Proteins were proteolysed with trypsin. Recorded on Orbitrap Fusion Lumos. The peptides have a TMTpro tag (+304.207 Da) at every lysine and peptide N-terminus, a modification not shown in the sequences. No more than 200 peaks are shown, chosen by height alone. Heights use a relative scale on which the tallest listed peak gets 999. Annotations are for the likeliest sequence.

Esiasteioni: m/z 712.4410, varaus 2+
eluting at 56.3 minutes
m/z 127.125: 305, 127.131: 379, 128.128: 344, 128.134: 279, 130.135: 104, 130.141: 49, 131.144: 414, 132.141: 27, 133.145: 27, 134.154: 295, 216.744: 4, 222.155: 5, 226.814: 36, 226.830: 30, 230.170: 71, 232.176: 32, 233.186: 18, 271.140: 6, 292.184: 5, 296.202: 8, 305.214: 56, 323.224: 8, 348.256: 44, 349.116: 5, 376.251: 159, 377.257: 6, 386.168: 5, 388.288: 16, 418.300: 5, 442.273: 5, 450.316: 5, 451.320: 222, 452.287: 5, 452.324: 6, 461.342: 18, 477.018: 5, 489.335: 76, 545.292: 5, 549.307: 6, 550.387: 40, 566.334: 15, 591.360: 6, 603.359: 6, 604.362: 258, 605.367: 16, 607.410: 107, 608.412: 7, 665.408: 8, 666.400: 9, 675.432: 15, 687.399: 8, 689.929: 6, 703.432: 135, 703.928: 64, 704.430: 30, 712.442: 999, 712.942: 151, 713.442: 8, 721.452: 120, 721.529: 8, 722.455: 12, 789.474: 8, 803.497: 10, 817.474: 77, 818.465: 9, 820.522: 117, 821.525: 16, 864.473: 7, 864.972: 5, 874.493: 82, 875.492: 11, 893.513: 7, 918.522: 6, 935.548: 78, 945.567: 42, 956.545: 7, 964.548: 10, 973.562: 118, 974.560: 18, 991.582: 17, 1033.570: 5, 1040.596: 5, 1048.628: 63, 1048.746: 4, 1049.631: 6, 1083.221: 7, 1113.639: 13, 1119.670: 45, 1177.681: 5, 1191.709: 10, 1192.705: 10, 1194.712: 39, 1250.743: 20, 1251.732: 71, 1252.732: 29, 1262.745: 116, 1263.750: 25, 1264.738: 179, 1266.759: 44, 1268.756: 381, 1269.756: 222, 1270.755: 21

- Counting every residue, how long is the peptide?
  It has 8 residues.

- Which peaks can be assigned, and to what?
  reporter at 127.13, reporter at 127.13, reporter at 128.13, reporter at 128.13, reporter at 130.14, reporter at 130.14, reporter at 131.14, reporter at 132.14, reporter at 133.15, reporter at 134.15, VNG internal at 271.14, tag ion at 305.21, a1 at 348.26, b1 at 376.25, b1 isotope at 377.26, DVNG internal at 386.17, y1 at 451.32, y1 isotope at 452.32, a2 at 461.34, b2 at 489.34, y2 at 550.39, b3 at 604.36, b3 isotope at 605.37, y3 at 607.41, y3 isotope at 608.41, a4 at 675.43, b4 at 703.43, b4 isotope at 704.43, precursor(2+) at 712.44, precursor(2+) isotope at 712.94, precursor(2+) 2nd isotope at 713.44, y4 at 721.45, y4 isotope at 722.46, a5 at 789.47, y5-NH3 at 803.50, b5 at 817.47, y5 at 820.52, y5 isotope at 821.53, b6 at 874.49, b6 isotope at 875.49, y6-NH3 at 918.52, y6 at 935.55, a7 at 945.57, b7-NH3 at 956.55, b7 at 973.56, b7 isotope at 974.56, y7 at 1048.63, y7 isotope at 1049.63

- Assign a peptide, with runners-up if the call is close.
  AIDVNGVK
Posterior probability: 0.99